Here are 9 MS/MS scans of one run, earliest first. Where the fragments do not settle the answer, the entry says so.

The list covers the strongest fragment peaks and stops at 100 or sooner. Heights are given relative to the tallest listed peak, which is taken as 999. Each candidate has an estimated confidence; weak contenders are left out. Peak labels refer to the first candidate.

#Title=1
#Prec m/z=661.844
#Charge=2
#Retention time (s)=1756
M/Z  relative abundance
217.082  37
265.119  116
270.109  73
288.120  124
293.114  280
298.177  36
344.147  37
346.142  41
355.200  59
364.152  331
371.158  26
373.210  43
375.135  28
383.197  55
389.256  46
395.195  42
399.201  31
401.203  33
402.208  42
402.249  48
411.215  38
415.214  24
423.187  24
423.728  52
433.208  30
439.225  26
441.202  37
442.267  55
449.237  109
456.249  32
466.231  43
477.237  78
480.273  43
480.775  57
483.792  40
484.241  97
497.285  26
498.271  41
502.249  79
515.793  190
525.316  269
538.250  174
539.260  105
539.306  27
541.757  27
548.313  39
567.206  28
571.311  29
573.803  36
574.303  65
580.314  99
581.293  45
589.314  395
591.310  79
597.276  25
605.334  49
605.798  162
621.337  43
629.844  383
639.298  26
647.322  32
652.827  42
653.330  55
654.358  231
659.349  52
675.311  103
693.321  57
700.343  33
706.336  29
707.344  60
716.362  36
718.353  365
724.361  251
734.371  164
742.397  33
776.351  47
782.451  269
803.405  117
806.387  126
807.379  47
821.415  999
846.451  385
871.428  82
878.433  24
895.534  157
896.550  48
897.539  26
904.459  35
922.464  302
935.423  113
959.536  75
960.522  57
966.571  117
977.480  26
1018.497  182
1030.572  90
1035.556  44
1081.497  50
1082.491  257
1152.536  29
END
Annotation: 589.314 y5, 718.353 y6, 846.451 y7, 423.728 y7^2+, 959.536 y8, 480.273 y8^2+, 1030.572 y9, 515.793 y9^2+, 580.314 y10^2+, 293.114 b2, 364.152 b3, 477.237 b4, 605.334 b5, 734.371 b6, 539.260 b9^2+, 525.316 y5-CH4SO, 654.358 y6-CH4SO, 700.343 y6-H2O, 782.451 y7-CH4SO, 415.214 y7-NH3^2+, 895.534 y8-CH4SO, 966.571 y9-CH4SO, 483.792 y9-CH4SO^2+, 548.313 y10-CH4SO^2+, 571.311 y10-H2O^2+, 346.142 b3-H2O, 716.362 b6-H2O, 265.119 a2, 449.237 a4, 629.844 prec-CH4SO^2+, 652.827 prec-H2O^2+, 653.330 prec-NH3^2+, 355.200 int(KEP), 442.267 int(EALK)
Interpretation: YEALKEPM[Oxidation]VAR (confidence 65%); alternatively YEALKEP[Oxidation]MVAR (confidence 10%)
The peaks do not settle the modification site.
Measured neutral mass: 1321.673 Da

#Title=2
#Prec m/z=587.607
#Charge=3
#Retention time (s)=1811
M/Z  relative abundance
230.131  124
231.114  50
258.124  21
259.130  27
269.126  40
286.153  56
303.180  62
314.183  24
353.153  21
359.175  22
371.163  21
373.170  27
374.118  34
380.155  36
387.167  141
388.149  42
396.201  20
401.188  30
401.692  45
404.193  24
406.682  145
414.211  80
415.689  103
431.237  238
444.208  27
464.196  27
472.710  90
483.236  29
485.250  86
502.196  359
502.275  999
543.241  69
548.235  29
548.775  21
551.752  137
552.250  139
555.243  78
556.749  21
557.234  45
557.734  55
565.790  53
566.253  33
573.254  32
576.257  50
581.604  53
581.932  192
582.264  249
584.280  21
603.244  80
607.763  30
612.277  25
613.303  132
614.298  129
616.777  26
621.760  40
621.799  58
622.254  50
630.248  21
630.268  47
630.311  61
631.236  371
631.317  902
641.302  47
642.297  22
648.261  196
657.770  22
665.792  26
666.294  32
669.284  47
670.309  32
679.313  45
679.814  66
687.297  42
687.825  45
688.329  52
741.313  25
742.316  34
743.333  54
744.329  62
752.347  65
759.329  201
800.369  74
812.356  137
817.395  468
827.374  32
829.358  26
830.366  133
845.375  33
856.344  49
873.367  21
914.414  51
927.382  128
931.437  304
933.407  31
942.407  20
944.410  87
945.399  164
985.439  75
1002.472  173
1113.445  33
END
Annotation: 303.180 y2, 431.237 y3, 502.275 y4, 631.317 y5, 817.395 y6, 931.437 y7, 1002.472 y8, 565.790 y9^2+, 630.311 y10^2+, 687.825 y11^2+, 743.333 y12^2+, 387.167 b3, 502.196 b4, 631.236 b5, 759.329 b6, 830.366 b7, 415.689 b7^2+, 944.410 b8, 472.710 b8^2+, 630.268 b10^2+, 665.792 b11^2+, 286.153 y2-NH3, 414.211 y3-NH3, 485.250 y4-NH3, 613.303 y5-H2O, 800.369 y6-NH3, 914.414 y7-NH3, 985.439 y8-NH3, 621.799 y10-NH3^2+, 679.313 y11-NH3^2+, 258.124 b2-H2O, 741.313 b6-H2O, 371.163 b6-H2O^2+, 812.356 b7-H2O, 406.682 b7-H2O^2+, 927.382 b8-NH3, 464.196 b8-NH3^2+, 556.749 b9-H2O^2+, 557.234 b9-NH3^2+, 621.760 b10-NH3^2+, 359.175 a3, 603.244 a5, 581.604 prec-H2O^3+, 581.932 prec-NH3^3+, 314.183 int(KAN), 373.170 int(DEK), 444.208 int(DEKA), 557.734 b9-NH3^2+ isotope, 582.264 prec-NH3^3+ isotope, 666.294 b11^2+ isotope, 679.814 y11-NH3^2+ isotope, 688.329 y11^2+ isotope
Interpretation: QFE[Dehydrated]DEKANWEAQQR (confidence 65%); alternatively QFED[Dehydrated]EKANWEAQQR (confidence 15%)
The peaks do not settle the modification site.
Measured neutral mass: 1759.799 Da

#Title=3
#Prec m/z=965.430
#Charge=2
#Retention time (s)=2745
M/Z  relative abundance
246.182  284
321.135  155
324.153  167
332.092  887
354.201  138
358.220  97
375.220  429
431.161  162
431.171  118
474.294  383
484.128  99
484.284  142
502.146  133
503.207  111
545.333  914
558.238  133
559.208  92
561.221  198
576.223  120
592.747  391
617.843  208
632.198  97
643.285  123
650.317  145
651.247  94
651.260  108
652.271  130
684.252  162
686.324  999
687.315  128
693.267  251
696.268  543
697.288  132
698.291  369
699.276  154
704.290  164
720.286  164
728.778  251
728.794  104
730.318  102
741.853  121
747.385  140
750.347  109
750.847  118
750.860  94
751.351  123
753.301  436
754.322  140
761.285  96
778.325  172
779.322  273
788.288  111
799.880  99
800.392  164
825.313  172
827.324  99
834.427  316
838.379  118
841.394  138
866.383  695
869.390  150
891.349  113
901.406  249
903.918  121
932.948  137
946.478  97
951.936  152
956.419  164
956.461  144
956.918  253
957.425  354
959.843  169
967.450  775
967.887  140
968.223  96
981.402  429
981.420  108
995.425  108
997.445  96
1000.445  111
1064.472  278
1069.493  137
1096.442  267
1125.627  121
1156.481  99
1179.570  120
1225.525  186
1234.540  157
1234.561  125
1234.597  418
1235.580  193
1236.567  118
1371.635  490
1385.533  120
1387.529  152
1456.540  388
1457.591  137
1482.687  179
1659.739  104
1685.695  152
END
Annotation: 246.182 y2, 375.220 y3, 474.294 y4, 545.333 y5, 747.385 y7, 834.427 y8, 1064.472 y10, 1234.597 y12, 1371.635 y13, 686.324 y13^2+, 750.347 y14^2+, 799.880 y15^2+, 332.092 b2, 431.161 b3, 559.208 b4, 696.268 b5, 753.301 b6, 866.383 b7, 981.402 b8, 1096.442 b9, 1385.533 b12, 693.267 b12^2+, 1456.540 b13, 728.778 b13^2+, 778.325 b14^2+, 1482.687 y14-NH3, 741.853 y14-NH3^2+, 684.252 b12-H2O^2+, 720.286 b13-NH3^2+, 956.419 prec-H2O^2+, 956.918 prec-NH3^2+, 750.847 y14^2+ isotope, 751.351 y14^2+ 2nd isotope, 957.425 prec-NH3^2+ isotope
Interpretation: [Formyl]-C[Propionamide]EVQHGIDDSSDAVEVK (confidence 55%)
Measured neutral mass: 1928.845 Da

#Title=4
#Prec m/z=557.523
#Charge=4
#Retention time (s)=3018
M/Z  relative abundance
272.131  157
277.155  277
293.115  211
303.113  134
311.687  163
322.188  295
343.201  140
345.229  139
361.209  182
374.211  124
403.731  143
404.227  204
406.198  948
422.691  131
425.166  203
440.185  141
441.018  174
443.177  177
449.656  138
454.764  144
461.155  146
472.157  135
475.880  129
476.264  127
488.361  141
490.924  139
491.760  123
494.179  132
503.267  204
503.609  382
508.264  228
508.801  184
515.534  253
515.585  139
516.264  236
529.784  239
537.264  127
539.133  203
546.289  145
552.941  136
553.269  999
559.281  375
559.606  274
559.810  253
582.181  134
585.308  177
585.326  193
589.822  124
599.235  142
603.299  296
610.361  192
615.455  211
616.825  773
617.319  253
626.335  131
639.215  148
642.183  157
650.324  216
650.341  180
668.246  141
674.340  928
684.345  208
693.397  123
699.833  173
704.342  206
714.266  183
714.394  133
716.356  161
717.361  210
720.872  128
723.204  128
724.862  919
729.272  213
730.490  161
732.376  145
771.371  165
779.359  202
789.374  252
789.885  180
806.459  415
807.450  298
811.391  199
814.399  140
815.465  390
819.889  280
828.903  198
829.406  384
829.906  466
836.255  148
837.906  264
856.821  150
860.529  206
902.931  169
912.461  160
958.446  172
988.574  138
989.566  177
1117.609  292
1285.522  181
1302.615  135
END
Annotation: 615.455 y5, 730.490 y6, 988.574 y8, 1117.609 y9, 616.825 y10^2+, 674.340 y11^2+, 724.862 y12^2+, 789.374 y13^2+, 837.906 y14^2+, 277.155 b2, 406.198 b3, 553.269 b4, 650.324 b5, 779.359 b6, 716.356 y12-NH3^2+, 828.903 y14-H2O^2+, 829.406 y14-NH3^2+, 902.931 y15-NH3^2+, 440.185 int(YEF), 443.177 int(PETD), 461.155 int(ETDD), 829.906 y14-NH3^2+ isotope
Interpretation: IYEFPETDDEEEN[Deamidated]KLVKK (confidence 95%)
Monoisotopic mass: 2226.0580 Da
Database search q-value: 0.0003
Taxon: Homo sapiens
Measured neutral mass: 2226.063 Da
Order not fixed by the main ion series: I1-Y2, K14-K18

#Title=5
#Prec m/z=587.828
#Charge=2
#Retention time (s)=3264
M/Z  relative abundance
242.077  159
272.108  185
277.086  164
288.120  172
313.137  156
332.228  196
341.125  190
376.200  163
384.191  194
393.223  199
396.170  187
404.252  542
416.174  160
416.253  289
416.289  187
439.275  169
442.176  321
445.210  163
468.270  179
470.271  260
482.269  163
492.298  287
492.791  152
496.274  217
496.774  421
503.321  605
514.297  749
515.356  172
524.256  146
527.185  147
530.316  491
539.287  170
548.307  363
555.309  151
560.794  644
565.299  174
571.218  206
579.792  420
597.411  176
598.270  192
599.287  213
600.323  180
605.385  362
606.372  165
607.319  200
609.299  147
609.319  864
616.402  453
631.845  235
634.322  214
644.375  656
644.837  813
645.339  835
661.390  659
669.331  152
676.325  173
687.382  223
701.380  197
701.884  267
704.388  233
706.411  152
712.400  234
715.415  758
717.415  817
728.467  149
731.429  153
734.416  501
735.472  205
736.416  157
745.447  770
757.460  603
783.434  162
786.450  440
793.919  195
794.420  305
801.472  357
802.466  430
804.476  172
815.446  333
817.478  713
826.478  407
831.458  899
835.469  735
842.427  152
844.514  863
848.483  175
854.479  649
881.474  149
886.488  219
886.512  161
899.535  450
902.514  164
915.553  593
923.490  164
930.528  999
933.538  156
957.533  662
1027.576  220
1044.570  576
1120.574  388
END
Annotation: 416.289 y4, 515.356 y5, 717.415 y7, 831.458 y8, 930.528 y9, 1027.576 y10, 514.297 y10^2+
Interpretation: FPVNSDVGVLK (confidence 90%)
Monoisotopic mass: 1173.6394 Da
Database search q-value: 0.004
Taxon: Homo sapiens
Measured neutral mass: 1173.641 Da
Order not fixed by the main ion series: S5-D6, G8-K11

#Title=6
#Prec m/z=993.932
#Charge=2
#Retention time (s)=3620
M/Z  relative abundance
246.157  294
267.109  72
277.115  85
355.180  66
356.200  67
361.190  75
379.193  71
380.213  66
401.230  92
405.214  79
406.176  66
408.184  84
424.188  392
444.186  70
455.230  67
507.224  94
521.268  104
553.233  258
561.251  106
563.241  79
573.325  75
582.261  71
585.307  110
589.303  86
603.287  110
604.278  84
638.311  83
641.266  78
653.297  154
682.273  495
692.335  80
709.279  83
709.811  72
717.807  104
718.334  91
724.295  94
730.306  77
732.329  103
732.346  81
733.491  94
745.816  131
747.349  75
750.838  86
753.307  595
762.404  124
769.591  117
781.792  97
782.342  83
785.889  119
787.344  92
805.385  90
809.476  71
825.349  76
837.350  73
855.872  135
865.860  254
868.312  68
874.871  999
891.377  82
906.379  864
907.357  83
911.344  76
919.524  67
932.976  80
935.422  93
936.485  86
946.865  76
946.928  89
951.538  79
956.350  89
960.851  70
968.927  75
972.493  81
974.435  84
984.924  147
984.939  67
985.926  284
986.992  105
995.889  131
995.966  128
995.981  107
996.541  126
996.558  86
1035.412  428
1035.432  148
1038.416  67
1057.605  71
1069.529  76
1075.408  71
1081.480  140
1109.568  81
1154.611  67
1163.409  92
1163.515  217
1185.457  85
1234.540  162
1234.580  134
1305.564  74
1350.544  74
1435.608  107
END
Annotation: 246.157 y2, 361.190 y3, 603.287 y5, 732.329 y6, 906.379 y7, 1035.412 y8, 1163.515 y9, 582.261 y9^2+, 1234.540 y10, 1305.564 y11, 653.297 y11^2+, 717.807 y12^2+, 782.342 y13^2+, 855.872 y14^2+, 277.115 b2, 424.188 b3, 553.233 b4, 682.273 b5, 753.307 b6, 1081.480 b9, 406.176 b3-H2O, 935.422 b8-NH3, 984.924 prec-H2O^2+
Interpretation: [Formyl]-FTFEEAAKEC[Propionamide]ENQDAR (confidence 90%)
Monoisotopic mass: 1985.8425 Da
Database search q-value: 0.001
Taxon: Homo sapiens
Measured neutral mass: 1985.849 Da
Order not fixed by the main ion series: F1-T2, N12-Q13, A15-R16

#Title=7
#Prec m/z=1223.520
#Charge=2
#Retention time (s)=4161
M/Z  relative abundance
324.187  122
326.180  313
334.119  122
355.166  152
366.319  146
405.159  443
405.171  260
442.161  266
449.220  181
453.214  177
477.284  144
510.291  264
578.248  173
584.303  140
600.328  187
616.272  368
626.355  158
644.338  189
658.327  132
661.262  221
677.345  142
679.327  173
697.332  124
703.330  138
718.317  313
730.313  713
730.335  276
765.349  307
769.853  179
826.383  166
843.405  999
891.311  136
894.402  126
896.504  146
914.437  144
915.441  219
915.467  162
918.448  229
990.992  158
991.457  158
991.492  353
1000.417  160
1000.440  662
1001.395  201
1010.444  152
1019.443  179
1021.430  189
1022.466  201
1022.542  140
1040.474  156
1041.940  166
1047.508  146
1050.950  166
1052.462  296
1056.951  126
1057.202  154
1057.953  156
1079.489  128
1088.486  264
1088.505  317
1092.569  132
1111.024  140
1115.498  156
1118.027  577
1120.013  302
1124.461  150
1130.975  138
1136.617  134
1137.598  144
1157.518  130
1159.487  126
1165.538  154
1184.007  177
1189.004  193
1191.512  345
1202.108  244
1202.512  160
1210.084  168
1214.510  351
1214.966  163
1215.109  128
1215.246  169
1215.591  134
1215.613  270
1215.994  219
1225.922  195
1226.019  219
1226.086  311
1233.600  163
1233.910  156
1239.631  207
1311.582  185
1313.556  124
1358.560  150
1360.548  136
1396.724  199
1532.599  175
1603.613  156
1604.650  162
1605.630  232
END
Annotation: 453.214 y3, 616.272 y4, 1000.440 y8, 1358.560 y11, 1532.599 y12, 1603.613 y13, 1021.430 y17^2+, 1056.951 y18^2+, 334.119 b2, 405.159 b3, 730.313 b6, 843.405 b7, 914.437 b8, 1088.486 b9, 1191.512 prec-CH4SO^2+, 1214.510 prec-H2O^2+, 442.161 int(YDY), 510.291 int(PEVIA)
Interpretation: WM[Oxidation]APEVIAC[Propionamide]DENPDATYDYR (confidence 45%); alternatively W[Oxidation]MAPEVIAC[Propionamide]DENPDATYDYR (confidence 15%)
The peaks do not settle the modification site.
Measured neutral mass: 2445.025 Da

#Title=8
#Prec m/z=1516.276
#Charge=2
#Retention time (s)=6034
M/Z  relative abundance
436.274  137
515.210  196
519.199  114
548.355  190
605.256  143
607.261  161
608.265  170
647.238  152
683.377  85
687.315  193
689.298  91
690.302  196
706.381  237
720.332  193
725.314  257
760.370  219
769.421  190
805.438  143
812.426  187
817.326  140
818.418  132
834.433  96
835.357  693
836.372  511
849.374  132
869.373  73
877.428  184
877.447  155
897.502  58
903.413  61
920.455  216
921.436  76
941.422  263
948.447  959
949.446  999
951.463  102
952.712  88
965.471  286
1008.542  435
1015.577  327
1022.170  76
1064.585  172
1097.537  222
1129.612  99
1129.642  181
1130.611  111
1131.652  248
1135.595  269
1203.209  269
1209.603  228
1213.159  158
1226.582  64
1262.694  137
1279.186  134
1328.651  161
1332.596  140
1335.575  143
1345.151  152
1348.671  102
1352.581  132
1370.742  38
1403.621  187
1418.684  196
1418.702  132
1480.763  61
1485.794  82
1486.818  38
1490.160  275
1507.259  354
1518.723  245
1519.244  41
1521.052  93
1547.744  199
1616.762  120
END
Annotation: 805.438 y7, 1015.577 y9, 1130.611 y10, 1485.794 y14, 1213.159 y23^2+, 1480.763 y28^2+, 607.261 b6, 835.357 b8, 948.447 b9, 834.433 y16-H2O^2+, 1328.651 b13-H2O, 920.455 a9, 1507.259 prec-H2O^2+, 949.446 b9 isotope
Interpretation: AFADAMEVIPSTLAENAGLN[Deamidated]PISTVTELR (confidence 45%); alternatively AFADAMEVIPSTLAEN[Deamidated]AGLNPISTVTELR (confidence 35%)
The peaks do not settle the modification site.
Measured neutral mass: 3030.537 Da

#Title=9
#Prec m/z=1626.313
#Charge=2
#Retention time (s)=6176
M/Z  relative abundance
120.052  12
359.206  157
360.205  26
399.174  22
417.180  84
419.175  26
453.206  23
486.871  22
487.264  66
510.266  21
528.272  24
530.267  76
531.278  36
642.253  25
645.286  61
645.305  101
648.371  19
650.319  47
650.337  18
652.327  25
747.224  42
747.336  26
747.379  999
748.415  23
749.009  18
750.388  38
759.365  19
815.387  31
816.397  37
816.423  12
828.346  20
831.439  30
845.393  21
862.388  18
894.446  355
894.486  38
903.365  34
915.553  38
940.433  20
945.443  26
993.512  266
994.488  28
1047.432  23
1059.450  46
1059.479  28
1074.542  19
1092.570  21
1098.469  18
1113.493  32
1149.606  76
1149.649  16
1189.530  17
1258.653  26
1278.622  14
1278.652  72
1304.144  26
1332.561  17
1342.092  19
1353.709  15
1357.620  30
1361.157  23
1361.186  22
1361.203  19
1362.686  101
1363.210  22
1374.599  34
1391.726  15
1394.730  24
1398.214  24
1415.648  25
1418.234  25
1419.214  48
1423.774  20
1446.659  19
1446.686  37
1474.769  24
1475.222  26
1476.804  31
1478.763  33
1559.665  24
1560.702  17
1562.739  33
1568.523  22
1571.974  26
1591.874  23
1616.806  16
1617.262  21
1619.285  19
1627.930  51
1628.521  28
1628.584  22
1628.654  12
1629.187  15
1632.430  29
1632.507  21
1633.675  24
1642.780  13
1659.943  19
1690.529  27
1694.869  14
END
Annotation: 359.206 y3, 487.264 y4, 650.319 y5, 747.379 y6, 894.446 y7, 993.512 y8, 1092.570 y9, 1149.606 y10, 1278.652 y11, 1391.726 y12, 1478.763 y13, 1591.874 y14, 1361.186 y25^2+, 417.180 b3, 530.267 b4, 645.286 b5, 815.387 b7, 1059.479 b9, 1374.599 b12, 894.486 y16-H2O^2+, 399.174 b3-H2O, 1642.780 b15-NH3, 1616.806 prec-H2O^2+, 816.397 b7 isotope
Interpretation: C[Propionamide]ELIN[Deamidated]GIEDESVALTLSLEGVVFPYQPSR picked at isotope +1 (confidence 90%)
Monoisotopic mass: 3249.6115 Da
Taxon: Homo sapiens
Measured neutral mass: 3250.611 Da (M+1 peak)
Order not fixed by the main ion series: C1-L3, G6-I7, E8-D9, E10-V12, A13-T15, P27-R29

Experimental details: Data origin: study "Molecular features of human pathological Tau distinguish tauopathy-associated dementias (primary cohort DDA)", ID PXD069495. Derived from Homo sapiens. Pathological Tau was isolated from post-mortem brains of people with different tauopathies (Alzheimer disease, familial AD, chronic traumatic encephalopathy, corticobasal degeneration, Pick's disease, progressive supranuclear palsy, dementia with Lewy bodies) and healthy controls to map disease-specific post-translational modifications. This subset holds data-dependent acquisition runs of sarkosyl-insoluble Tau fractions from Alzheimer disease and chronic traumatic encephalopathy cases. Sample conditions: material: cerebral cortex; clinical group: Alzheimer disease; extract: sarkosyl-insoluble fraction. Peptides were produced with trypsin as the protease. The mass spectrometer was timsTOF Pro.